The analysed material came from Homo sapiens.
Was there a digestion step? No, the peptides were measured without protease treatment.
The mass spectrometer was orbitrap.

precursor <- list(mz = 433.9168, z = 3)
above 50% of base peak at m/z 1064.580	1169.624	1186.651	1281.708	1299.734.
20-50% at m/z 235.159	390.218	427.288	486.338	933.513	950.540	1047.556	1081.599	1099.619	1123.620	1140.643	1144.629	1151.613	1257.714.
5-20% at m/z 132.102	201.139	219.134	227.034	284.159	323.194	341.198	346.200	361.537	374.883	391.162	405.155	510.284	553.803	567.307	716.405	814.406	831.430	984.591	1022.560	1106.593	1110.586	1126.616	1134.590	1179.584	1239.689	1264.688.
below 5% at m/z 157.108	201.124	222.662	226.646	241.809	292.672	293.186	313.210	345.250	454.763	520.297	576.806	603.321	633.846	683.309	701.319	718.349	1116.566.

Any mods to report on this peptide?
No reportable modification.

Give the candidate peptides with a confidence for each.
RRRDRINNSL
Confidence: almost certain, 98%

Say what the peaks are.
y1 = 132.102, y2 = 219.134, y6 = 716.405, y7 = 831.430, b2 = 313.210, b2++ = 157.108, b3++ = 235.159, b4++ = 292.672, b8 = 1081.599, y2-H2O = 201.124, y7-NH3 = 814.406, y9-NH3 = 1126.616, b3-NH3++ = 226.646, b4-NH3 = 567.307, b4-NH3++ = 284.159, b7-NH3 = 950.540, b8-NH3 = 1064.580, b9-NH3 = 1151.613, precursor = 1299.734

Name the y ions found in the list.
y1, y2, y6 and y7.

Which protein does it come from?
Hairy/enhancer-of-split related with YRPW motif protein 1 (HEY1, Q9Y5J3), residues 60 to 69; it is shared, with other genes numbering 1.